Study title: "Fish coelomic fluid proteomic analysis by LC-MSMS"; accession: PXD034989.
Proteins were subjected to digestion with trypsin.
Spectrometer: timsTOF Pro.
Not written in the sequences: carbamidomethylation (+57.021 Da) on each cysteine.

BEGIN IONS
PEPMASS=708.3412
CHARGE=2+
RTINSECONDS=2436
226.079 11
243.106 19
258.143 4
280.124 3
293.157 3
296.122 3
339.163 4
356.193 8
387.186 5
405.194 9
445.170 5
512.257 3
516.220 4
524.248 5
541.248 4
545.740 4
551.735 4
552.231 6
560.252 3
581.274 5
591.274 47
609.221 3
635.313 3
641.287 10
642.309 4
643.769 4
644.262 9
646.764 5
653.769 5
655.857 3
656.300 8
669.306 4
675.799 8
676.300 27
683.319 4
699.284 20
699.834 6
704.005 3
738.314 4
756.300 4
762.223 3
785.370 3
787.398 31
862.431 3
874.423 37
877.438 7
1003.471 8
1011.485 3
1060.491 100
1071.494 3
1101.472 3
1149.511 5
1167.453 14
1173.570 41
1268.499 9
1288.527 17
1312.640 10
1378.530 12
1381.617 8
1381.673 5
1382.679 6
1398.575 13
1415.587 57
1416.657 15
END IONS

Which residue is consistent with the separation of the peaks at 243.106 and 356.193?
With a residue mass of 113.084, leucine or isoleucine (L/I) matches the gap of 113.087.

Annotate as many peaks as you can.
  226.079 b2-17
  243.106 b2
  258.143 y2-18
  339.163 b3-17
  356.193 b3
  387.186 y3-18
  405.194 y3
  445.170 int WEE
  524.248 b5-18
  591.274 y4
  641.287 int PVWEE
  642.309 y11-18(2+)
  699.834 precursor-17(2+)
  787.398 y6
  874.423 y7
  1003.471 y8
  1011.485 b9
  1060.491 y9
  1173.570 y10

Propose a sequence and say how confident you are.
1. NQIGESPVWEEK, confident

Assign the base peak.
The ion observed at m/z 1060.491 is y9. It represents the last 9 residues (GESPVWEEK), charge 1+.